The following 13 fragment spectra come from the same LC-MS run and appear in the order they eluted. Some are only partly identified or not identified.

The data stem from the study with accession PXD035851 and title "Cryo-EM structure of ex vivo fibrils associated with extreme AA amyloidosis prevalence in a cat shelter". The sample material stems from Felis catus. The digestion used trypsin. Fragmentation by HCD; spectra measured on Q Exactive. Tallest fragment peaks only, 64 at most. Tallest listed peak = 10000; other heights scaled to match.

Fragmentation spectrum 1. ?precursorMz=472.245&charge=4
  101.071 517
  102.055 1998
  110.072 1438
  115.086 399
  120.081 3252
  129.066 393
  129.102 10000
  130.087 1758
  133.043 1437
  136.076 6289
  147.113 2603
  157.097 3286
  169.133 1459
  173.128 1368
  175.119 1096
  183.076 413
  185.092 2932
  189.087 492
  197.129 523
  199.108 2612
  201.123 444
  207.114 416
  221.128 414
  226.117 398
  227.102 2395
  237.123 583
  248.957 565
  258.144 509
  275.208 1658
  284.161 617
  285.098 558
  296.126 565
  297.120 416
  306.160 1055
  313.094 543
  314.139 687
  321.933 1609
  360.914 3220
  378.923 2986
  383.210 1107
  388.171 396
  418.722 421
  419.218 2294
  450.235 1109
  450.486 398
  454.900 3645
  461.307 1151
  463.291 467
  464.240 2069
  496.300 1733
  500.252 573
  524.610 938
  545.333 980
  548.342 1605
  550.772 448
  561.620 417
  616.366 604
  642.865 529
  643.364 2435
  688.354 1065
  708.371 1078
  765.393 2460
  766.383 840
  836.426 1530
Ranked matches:
1. SPEPVKFTYAGC(cam)SSVKK isolated at M+1 | 99%
Ion assignments:
mz,ion
147.113,y1
275.208,y2
461.307,y4
548.342,y5
708.371,y6
765.393,y7
836.426,y8
418.722,y8²⁺
500.252,y9²⁺
550.772,y10²⁺
688.354,y12²⁺
524.610,y14³⁺
450.235,y16⁴⁺
185.092,b2
314.139,b3
129.102,y1-H2O
130.087,y1-NH3
296.126,b3-H2O
157.097,a2
102.055,E immonium
120.081,F immonium
133.043,C(cam) immonium
136.076,Y immonium
450.486,y16⁴⁺ iso1

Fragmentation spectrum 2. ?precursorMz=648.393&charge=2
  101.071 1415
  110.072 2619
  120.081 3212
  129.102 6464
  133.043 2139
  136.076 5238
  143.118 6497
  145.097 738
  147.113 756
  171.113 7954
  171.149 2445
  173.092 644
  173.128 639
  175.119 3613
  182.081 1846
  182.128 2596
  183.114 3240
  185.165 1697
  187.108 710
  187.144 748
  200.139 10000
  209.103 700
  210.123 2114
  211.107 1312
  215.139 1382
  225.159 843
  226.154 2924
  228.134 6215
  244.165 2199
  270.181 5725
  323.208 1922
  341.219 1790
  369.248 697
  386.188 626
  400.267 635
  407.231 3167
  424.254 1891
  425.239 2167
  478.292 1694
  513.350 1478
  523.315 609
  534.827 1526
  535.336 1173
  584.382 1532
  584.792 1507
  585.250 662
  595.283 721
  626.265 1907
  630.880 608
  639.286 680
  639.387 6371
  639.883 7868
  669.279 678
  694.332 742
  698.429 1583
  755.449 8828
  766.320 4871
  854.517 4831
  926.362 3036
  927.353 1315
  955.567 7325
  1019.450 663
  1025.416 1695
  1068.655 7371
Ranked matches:
1. QVLTVGNALRPK | 99%
Ion assignments:
mz,ion
147.113,y1
244.165,y2
400.267,y3
513.350,y4
584.382,y5
698.429,y6
755.449,y7
854.517,y8
955.567,y9
478.292,y9²⁺
1068.655,y10
534.827,y10²⁺
228.134,b2
341.219,b3
129.102,y1-H2O
226.154,y2-H2O
210.123,b2-H2O
211.107,b2-NH3
323.208,b3-H2O
424.254,b4-H2O
425.239,b4-NH3
523.315,b5-H2O
101.071,a1
200.139,a2
639.387,prec-H2O²⁺
639.883,prec-NH3²⁺
187.144,int(LT-CO)
215.139,int(LT)

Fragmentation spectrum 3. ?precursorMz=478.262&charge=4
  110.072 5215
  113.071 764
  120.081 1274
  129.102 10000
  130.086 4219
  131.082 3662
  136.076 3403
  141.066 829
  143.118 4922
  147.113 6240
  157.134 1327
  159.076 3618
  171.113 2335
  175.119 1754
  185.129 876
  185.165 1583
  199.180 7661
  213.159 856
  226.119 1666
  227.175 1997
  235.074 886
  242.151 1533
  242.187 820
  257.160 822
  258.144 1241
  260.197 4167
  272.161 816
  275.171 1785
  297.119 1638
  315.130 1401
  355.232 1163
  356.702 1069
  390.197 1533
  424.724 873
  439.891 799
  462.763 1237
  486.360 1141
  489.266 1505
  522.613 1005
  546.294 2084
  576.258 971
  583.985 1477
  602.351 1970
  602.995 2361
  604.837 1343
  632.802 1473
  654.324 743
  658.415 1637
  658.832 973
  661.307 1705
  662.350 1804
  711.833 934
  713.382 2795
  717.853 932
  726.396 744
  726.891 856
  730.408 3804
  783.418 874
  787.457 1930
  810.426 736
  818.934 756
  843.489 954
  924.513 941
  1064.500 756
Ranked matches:
1. TGLANKDGNLHEGDIILK isolated at M+2 | 99%
Ion assignments:
mz,ion
147.113,y1
260.197,y2
486.360,y4
658.415,y6
787.457,y7
924.513,y8
462.763,y8²⁺
604.837,y11²⁺
662.350,y12²⁺
726.396,y13²⁺
783.418,y14²⁺
522.613,y14³⁺
818.934,y15²⁺
546.294,y15³⁺
583.985,y16³⁺
602.995,y17³⁺
159.076,b2
272.161,b3
654.324,b13²⁺
711.833,b14²⁺
129.102,y1-H2O
130.086,y1-NH3
242.187,y2-H2O
810.426,y15-NH3²⁺
141.066,b2-H2O
131.082,a2
143.118,int(GL-CO)
157.134,int(LA-CO)
171.113,int(GL)
185.129,int(LA)
199.180,int(II-CO)
227.175,int(II)
242.151,int(GLA)
110.072,H immonium
726.891,y13²⁺ iso1

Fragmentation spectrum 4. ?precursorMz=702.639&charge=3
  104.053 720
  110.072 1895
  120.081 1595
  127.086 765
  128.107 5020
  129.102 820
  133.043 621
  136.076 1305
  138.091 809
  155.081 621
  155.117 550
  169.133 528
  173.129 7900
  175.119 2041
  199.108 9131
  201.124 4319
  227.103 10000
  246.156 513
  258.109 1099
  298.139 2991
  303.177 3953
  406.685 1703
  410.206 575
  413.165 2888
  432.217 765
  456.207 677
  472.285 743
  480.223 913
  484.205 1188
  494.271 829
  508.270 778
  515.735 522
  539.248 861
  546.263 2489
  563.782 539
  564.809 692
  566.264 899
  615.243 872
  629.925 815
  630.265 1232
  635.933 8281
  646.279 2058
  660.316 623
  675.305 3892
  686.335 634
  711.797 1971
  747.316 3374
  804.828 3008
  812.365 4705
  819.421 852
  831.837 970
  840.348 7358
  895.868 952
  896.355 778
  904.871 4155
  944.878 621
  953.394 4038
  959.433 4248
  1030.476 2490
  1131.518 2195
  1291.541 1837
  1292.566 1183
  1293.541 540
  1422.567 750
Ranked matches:
1. VTPEADAMC(cam)TAFHENEQR | 99%
Ion assignments:
mz,ion
175.119,y1
303.177,y2
432.217,y3
546.263,y4
675.305,y5
812.365,y6
406.685,y6²⁺
959.433,y7
480.223,y7²⁺
1030.476,y8
515.735,y8²⁺
1131.518,y9
566.264,y9²⁺
1291.541,y10
646.279,y10²⁺
711.797,y11²⁺
747.316,y12²⁺
804.828,y13²⁺
840.348,y14²⁺
904.871,y15²⁺
953.394,y16²⁺
635.933,y16³⁺
201.124,b2
831.837,y14-NH3²⁺
895.868,y15-H2O²⁺
896.355,y15-NH3²⁺
944.878,y16-NH3²⁺
173.129,a2
199.108,int(TP)
227.103,int(PE)
258.109,int(EQ)
298.139,int(PEA)
413.165,int(PEAD)
484.205,int(PEADA)
615.243,int(PEADAM)
104.053,M immonium
110.072,H immonium
120.081,F immonium
133.043,C(cam) immonium

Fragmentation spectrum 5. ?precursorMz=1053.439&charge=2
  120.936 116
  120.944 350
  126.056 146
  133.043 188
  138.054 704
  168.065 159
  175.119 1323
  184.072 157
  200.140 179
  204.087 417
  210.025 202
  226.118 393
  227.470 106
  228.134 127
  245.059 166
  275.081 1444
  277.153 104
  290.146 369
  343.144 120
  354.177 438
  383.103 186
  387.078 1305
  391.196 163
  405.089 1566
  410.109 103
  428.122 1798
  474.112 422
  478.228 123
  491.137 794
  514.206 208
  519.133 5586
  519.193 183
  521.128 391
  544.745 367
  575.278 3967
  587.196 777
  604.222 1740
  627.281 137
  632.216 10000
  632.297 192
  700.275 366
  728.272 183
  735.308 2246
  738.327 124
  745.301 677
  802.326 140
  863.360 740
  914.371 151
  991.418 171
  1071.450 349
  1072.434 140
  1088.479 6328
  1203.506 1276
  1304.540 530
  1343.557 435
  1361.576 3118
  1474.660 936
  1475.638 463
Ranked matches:
1. C(pyrocam)TC(cam)NLLGTDPQQC(cam)PSTDR | 75%
Ion assignments:
mz,ion
175.119,y1
290.146,y2
391.196,y3
478.228,y4
575.278,y5
735.308,y6
863.360,y7
991.418,y8
1088.479,y9
544.745,y9²⁺
1203.506,y10
1361.576,y12
1474.660,y13
245.059,b2
405.089,b3
519.133,b4
632.216,b5
745.301,b6
802.326,b7
1071.450,y9-NH3
1343.557,y12-H2O
387.078,b3-H2O
728.272,b6-NH3
491.137,a4
604.222,a5
200.140,int(NL-CO)
226.118,int(PQ)
228.134,int(NL)
275.081,int(C(cam)N)
354.177,int(PQQ)
514.206,int(PQQC(cam))
133.043,C(cam) immonium

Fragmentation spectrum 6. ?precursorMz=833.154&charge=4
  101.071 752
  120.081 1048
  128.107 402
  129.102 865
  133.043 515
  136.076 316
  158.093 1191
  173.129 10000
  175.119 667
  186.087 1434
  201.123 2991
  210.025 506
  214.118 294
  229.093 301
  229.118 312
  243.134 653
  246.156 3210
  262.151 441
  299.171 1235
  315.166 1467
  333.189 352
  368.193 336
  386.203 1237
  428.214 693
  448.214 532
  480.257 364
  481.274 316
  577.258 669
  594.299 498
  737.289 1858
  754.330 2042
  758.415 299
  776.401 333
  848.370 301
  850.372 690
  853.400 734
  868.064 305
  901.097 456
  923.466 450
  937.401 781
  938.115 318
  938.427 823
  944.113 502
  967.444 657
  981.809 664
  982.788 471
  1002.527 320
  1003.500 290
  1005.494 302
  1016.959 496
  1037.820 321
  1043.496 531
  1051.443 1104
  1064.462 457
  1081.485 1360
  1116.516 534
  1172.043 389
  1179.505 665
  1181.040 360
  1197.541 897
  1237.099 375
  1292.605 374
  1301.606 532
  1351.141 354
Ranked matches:
1. TVNALEVELQAQHSLKDC(cam)LQNSLC(cam)ESDAR isolated at M+1 | 99%
Ion assignments:
mz,ion
175.119,y1
246.156,y2
448.214,y4
577.258,y5
737.289,y6
850.372,y7
937.401,y8
1051.443,y9
1179.505,y10
1292.605,y11
848.370,y14²⁺
1016.959,y17²⁺
1116.516,y19²⁺
1237.099,y21²⁺
1301.606,y22²⁺
868.064,y22³⁺
1351.141,y23²⁺
901.097,y23³⁺
944.113,y24³⁺
981.809,y25³⁺
1005.494,y26³⁺
1043.496,y27³⁺
201.123,b2
315.166,b3
386.203,b4
158.093,y1-NH3
1172.043,y20-NH3²⁺
368.193,b4-H2O
481.274,b5-H2O
173.129,a2
186.087,int(NA)
214.118,int(VN)
229.118,int(EV)
243.134,int(LE)
299.171,int(NAL)
428.214,int(NALE)
101.071,Q immonium
133.043,C(cam) immonium

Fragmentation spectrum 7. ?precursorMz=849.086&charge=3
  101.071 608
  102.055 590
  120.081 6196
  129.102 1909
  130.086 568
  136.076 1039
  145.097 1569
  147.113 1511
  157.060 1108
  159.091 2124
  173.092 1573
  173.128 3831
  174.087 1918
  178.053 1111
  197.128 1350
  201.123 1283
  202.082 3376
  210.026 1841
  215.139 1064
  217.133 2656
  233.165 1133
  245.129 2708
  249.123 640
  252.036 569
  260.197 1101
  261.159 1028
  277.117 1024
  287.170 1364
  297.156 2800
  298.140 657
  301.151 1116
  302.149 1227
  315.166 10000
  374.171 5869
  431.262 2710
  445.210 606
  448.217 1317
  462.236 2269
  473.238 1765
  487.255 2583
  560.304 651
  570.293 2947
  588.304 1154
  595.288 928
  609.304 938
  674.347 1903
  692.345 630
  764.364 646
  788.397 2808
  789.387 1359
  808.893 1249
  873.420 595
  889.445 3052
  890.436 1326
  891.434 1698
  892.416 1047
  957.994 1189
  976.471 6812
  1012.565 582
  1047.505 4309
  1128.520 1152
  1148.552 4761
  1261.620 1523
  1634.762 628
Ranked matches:
1. NSLFFTAQPFEITASTNNEGNLK isolated at M+2 | 99%
Ion assignments:
mz,ion
147.113,y1
260.197,y2
431.262,y4
560.304,y5
674.347,y6
788.397,y7
889.445,y8
976.471,y9
1047.505,y10
1148.552,y11
202.082,b2
315.166,b3
462.236,b4
609.304,b5
129.102,y1-H2O
130.086,y1-NH3
808.893,y15-H2O²⁺
873.420,y16-NH3²⁺
297.156,b3-H2O
298.140,b3-NH3
445.210,b4-NH3
692.345,b6-H2O
764.364,b7-NH3
891.434,b8-H2O
892.416,b8-NH3
174.087,a2
287.170,a3
145.097,int(TA-CO)
173.092,int(TA)
173.128,int(SL-CO)
197.128,int(IT-H2O)
201.123,int(SL)
215.139,int(IT)
217.133,int(PF-CO)
233.165,int(LF-CO)
245.129,int(PF)
249.123,int(FT)
261.159,int(LF)
277.117,int(FE)
301.151,int(TAQ)
374.171,int(PFE)
448.217,int(FTAQ)
487.255,int(PFEI)
588.304,int(PFEIT)
101.071,Q immonium
102.055,E immonium
120.081,F immonium

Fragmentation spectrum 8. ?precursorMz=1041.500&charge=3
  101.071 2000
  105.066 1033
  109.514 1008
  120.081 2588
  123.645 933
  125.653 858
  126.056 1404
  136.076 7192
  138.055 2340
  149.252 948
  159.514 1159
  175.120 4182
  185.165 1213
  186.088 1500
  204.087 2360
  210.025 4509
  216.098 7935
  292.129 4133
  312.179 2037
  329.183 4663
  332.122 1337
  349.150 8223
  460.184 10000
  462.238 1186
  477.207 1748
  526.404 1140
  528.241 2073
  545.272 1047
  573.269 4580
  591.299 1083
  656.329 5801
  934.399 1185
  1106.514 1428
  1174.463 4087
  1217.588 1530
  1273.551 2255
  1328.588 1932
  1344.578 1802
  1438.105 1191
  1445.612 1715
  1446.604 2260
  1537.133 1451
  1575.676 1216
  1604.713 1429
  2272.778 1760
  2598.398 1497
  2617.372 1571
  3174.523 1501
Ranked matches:
1. QGYQLVEGNQVLLSFTAVC(cam)QDDGTWHR isolated at M+1 | 85%
Ion assignments:
mz,ion
175.120,y1
312.179,y2
656.329,y5
1174.463,y9
1273.551,y10
1344.578,y11
1445.612,y12
186.088,b2
349.150,b3
477.207,b4
1575.676,y13-NH3
332.122,b3-NH3
460.184,b4-NH3
573.269,b5-NH3
101.071,a1
292.129,int(YQ)
462.238,int(GYQL)
120.081,F immonium
136.076,Y immonium
1446.604,y12 iso1

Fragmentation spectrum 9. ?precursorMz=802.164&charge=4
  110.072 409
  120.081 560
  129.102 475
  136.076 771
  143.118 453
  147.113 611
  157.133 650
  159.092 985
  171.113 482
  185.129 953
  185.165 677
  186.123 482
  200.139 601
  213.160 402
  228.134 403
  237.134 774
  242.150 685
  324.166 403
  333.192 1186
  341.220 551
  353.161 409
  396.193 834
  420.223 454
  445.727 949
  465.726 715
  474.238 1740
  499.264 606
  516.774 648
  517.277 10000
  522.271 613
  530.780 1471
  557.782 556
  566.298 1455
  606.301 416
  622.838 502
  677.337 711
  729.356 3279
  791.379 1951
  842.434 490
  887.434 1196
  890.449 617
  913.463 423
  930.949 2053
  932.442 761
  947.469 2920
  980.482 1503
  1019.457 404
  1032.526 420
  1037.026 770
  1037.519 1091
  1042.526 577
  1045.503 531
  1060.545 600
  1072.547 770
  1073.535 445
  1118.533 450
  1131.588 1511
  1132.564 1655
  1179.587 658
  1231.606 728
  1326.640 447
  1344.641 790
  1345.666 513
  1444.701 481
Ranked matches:
1. VHSPNAANVGLALVSGYNLFHEAIPDPSWK isolated at M+2 | 99%
Ion assignments:
mz,ion
147.113,y1
333.192,y2
420.223,y3
517.277,y4
729.356,y6
842.434,y7
1042.526,y9
1179.587,y10
1326.640,y11
887.434,y15²⁺
930.949,y16²⁺
980.482,y17²⁺
1037.026,y18²⁺
1072.547,y19²⁺
237.134,b2
324.166,b3
606.301,b6
677.337,b7
791.379,b8
396.193,b8²⁺
890.449,b9
445.727,b9²⁺
947.469,b10
474.238,b10²⁺
1060.545,b11
530.780,b11²⁺
1131.588,b12
566.298,b12²⁺
622.838,b13²⁺
129.102,y1-H2O
499.264,y4-H2O
465.726,b10-NH3²⁺
522.271,b11-NH3²⁺
557.782,b12-NH3²⁺
143.118,int(GL-CO)
157.133,int(LA-CO)
171.113,int(GL)
185.129,int(LA)
185.165,int(LV-CO)
200.139,int(NL-CO)
213.160,int(LV)
228.134,int(NL)
242.150,int(GLA)
341.220,int(VGLA)
110.072,H immonium
120.081,F immonium
136.076,Y immonium
159.092,W immonium
1037.519,y18²⁺ iso1

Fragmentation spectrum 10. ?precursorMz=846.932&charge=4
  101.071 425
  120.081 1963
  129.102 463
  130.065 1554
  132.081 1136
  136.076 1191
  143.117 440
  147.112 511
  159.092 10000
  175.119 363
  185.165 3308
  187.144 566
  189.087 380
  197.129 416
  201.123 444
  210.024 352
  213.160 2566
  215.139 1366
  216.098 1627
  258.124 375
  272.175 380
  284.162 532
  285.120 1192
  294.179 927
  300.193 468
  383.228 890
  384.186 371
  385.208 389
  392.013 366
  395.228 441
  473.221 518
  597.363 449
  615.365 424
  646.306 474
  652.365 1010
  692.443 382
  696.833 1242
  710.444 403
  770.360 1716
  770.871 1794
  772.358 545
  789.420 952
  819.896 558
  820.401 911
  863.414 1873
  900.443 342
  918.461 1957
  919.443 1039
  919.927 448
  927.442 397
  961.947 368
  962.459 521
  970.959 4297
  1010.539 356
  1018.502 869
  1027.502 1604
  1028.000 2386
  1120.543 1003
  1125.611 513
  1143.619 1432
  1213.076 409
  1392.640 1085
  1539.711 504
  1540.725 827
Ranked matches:
1. VLSTLTITENAWLSQSVFTC(cam)NVEHSGLTFK isolated at M+2 | 99%
Ion assignments:
mz,ion
147.112,y1
294.179,y2
395.228,y3
652.365,y6
789.420,y7
918.461,y8
646.306,y11²⁺
1392.640,y12
696.833,y12²⁺
1539.711,y13
770.360,y13²⁺
819.896,y14²⁺
863.414,y15²⁺
927.442,y16²⁺
970.959,y17²⁺
1027.502,y18²⁺
1120.543,y19²⁺
1213.076,y21²⁺
213.160,b2
300.193,b3
615.365,b6
1143.619,b11
129.102,y1-H2O
900.443,y8-H2O
961.947,y17-H2O²⁺
962.459,y17-NH3²⁺
1018.502,y18-H2O²⁺
383.228,b4-H2O
597.363,b6-H2O
710.444,b7-H2O
1125.611,b11-H2O
185.165,a2
187.144,int(TL-CO)
189.087,int(ST)
197.129,int(TL-H2O)
201.123,int(LS)
215.139,int(TL)
216.098,int(SQ)
258.124,int(AW)
101.071,Q immonium
120.081,F immonium
159.092,W immonium
820.401,y14²⁺ iso1
1028.000,y18²⁺ iso1
1540.725,y13 iso1

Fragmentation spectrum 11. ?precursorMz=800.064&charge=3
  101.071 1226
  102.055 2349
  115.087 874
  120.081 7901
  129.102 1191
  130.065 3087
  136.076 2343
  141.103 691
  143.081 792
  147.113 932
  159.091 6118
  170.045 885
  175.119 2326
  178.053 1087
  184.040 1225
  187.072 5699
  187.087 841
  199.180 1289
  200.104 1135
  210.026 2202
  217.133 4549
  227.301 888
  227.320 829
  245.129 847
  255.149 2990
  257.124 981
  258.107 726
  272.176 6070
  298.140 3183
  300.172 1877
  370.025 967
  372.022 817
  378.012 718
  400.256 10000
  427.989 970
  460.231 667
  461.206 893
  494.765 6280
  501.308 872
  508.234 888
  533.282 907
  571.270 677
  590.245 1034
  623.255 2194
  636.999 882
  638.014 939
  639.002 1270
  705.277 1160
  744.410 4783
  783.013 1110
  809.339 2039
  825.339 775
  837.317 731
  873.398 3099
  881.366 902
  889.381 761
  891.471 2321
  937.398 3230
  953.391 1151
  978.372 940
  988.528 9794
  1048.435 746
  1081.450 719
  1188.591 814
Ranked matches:
1. WLPAEYEDGFSLPFGWTPGVK isolated at M+2 | 90%
Ion assignments:
mz,ion
147.113,y1
400.256,y4
501.308,y5
744.410,y7
891.471,y8
988.528,y9
494.765,y9²⁺
300.172,b2
129.102,y1-H2O
272.176,a2
217.133,int(PF-CO)
245.129,int(PF)
298.140,int(PAE)
461.206,int(PAEY)
590.245,int(PAEYE)
705.277,int(PAEYED)
102.055,E immonium
120.081,F immonium
136.076,Y immonium
159.091,W immonium

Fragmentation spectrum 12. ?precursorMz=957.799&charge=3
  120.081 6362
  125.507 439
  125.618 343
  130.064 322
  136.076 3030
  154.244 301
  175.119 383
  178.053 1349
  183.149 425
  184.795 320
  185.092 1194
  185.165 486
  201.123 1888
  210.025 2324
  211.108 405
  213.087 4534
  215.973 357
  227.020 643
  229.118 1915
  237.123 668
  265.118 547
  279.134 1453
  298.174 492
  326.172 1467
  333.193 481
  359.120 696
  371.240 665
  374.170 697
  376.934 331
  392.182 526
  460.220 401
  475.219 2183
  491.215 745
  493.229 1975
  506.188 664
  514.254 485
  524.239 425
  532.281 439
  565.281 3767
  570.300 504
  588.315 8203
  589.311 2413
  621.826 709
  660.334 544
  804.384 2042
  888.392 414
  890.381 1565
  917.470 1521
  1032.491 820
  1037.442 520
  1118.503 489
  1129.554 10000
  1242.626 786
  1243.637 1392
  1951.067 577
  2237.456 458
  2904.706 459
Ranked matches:
1. EVYTPSSLFQDDFVIPDISEPGTWK isolated at M+1 | 90%
Ion assignments:
mz,ion
333.193,y2
588.315,y5
804.384,y7
917.470,y8
1032.491,y9
1129.554,y10
565.281,y10²⁺
1242.626,y11
621.826,y11²⁺
229.118,b2
392.182,b3
493.229,b4
570.300,y5-H2O
211.108,b2-H2O
374.170,b3-H2O
475.219,b4-H2O
201.123,a2
185.092,int(PS)
213.087,int(PD)
237.123,int(YT-CO)
265.118,int(YT)
326.172,int(IPD)
359.120,int(QDD)
506.188,int(FQDD)
532.281,int(PSSLF)
660.334,int(PSSLFQ)
120.081,F immonium
136.076,Y immonium
1243.637,y11 iso1

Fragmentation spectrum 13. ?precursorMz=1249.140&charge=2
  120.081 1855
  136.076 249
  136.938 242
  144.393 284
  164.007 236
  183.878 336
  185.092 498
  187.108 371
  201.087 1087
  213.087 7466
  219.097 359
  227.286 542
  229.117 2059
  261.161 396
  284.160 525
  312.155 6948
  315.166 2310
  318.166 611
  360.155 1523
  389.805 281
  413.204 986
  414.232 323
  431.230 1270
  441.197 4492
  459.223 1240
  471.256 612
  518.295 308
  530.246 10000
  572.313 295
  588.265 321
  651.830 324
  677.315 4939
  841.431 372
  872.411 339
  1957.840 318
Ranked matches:
1. NSLVGIEGANSIFSGFLLFPDVEA isolated at M+1 | 90%
Ion assignments:
mz,ion
219.097,y2
318.166,y3
530.246,y5
677.315,y6
315.166,b3
414.232,b4
471.256,b5
201.087,y2-H2O
185.092,int(PD-CO)
213.087,int(PD)
229.117,int(VE)
261.161,int(IF)
312.155,int(PDV)
360.155,int(FPD)
441.197,int(PDVE)
459.223,int(FPDV)
120.081,F immonium